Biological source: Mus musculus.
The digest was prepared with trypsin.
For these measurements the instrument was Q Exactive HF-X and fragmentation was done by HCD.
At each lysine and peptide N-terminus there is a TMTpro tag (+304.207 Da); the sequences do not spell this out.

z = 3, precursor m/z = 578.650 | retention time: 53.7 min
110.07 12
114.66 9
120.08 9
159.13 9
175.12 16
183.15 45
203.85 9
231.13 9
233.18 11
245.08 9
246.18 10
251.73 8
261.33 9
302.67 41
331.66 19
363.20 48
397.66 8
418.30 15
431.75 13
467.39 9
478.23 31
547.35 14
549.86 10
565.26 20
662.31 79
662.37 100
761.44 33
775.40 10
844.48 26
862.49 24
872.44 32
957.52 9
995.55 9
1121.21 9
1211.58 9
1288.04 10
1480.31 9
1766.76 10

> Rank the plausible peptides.
IEDVTPIPSDSTR
Certainty: very high

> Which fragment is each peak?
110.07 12 n/a
114.66 9 n/a
120.08 9 n/a
159.13 9 n/a
175.12 16 y1
183.15 45 n/a
203.85 9 n/a
231.13 9 n/a
233.18 11 n/a
245.08 9 int(ED)
246.18 10 n/a
251.73 8 n/a
261.33 9 n/a
302.67 41 n/a
331.66 19 y6++
363.20 48 y3
397.66 8 n/a
418.30 15 b1
431.75 13 n/a
467.39 9 n/a
478.23 31 y4
547.35 14 b2
549.86 10 n/a
565.26 20 y5
662.31 79 y6
662.37 100 b3
761.44 33 b4
775.40 10 y7
844.48 26 b5-H2O
862.49 24 b5
872.44 32 y8
957.52 9 n/a
995.55 9 n/a
1121.21 9 n/a
1211.58 9 n/a
1288.04 10 n/a
1480.31 9 n/a
1766.76 10 n/a